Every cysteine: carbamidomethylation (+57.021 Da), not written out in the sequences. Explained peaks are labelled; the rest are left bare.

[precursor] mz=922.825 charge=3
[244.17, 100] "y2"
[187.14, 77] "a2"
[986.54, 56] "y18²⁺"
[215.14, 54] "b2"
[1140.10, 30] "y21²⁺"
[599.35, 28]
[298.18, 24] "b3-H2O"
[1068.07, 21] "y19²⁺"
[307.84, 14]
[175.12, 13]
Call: TLTATGSYPVGALEQ[Deamidated]YRPTLM[Oxidation]VGVPK
Confidence: tentative
Close rivals: n/a
Neutral mass: 2765.453 Da

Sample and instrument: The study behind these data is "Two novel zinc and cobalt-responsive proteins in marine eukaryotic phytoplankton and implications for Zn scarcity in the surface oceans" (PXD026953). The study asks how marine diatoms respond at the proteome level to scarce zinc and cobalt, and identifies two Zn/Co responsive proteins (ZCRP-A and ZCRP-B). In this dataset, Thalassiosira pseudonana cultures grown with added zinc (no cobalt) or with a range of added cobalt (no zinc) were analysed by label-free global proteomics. The protease used was trypsin. The experiment used Q Exactive as its mass spectrometer.